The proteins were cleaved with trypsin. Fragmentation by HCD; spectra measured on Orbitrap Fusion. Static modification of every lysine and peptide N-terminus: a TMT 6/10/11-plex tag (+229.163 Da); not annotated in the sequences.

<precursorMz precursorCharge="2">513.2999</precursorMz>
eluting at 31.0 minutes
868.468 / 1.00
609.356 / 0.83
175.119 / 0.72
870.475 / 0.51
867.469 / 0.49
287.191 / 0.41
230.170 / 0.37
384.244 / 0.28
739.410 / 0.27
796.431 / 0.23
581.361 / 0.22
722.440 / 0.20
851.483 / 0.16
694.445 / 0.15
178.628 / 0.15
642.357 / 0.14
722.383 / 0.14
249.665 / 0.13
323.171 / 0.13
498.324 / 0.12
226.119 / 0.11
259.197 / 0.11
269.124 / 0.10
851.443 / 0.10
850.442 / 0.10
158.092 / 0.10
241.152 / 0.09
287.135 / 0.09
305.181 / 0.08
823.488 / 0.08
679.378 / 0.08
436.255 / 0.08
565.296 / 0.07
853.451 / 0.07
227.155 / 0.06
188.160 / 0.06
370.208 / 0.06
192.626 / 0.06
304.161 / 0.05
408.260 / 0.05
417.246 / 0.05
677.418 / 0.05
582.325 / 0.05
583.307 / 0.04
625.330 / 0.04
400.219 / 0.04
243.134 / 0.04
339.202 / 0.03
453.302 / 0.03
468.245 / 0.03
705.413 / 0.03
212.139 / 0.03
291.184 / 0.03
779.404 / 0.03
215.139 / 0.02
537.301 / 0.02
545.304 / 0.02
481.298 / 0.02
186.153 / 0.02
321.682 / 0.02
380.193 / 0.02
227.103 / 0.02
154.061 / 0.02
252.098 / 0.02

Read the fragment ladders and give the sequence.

At charge 2+, a precursor m/z of 513.2999 gives a neutral mass of 1024.585 Da.

Reading the y ions from the C-terminus, with water plus a proton (19.018) as the start:
y1 175.119: +156.101 = R
y2 304.161: +129.042 = E
y3 417.246: +113.085 = L/I
y4 545.304: +128.058 = Q
y5 642.357: +97.053 = P
y6 739.410: +97.053 = P
From the final y ion to the full peptide (MH+): 286.18 = G with the terminal +229.16

Take a proton (1.007) as the start and read the b series from the N-terminus:
b1 287.191: +286.184 = G with the terminal +229.16
b2 384.244: +97.053 = P
b3 481.298: +97.054 = P
b4 609.356: +128.058 = Q
b5 722.440: +113.084 = L/I
b6 851.483: +129.043 = E
From: last b ion; to: whole peptide (MH+ - H2O); difference: 156.10 = R

matched_peptide = GPPQIER; calculated_mass = 1024.587 Da. Caveat: nothing in these steps tells L from I.

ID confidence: very strong, 99%
Assignments:
mz,ion
158.09,y1-NH3
175.12,y1
215.14,internal-IE-CO
226.12,internal-PQ
230.17,tag ion
243.13,internal-IE
259.20,a1
287.14,y2-NH3
287.19,b1
304.16,y2
321.68,y5 2+
323.17,internal-PPQ
339.20,internal-PQI
370.21,y6 2+
384.24,b2
400.22,y3-NH3
417.25,y3
436.26,internal-PPQI
453.30,a3
468.25,internal-PQIE
481.30,b3
545.30,y4
565.30,internal-PPQIE
581.36,a4
609.36,b4
625.33,y5-NH3
642.36,y5
694.45,a5
705.41,b5-NH3
722.38,y6-NH3
722.44,b5
739.41,y6
823.49,a6
851.48,b6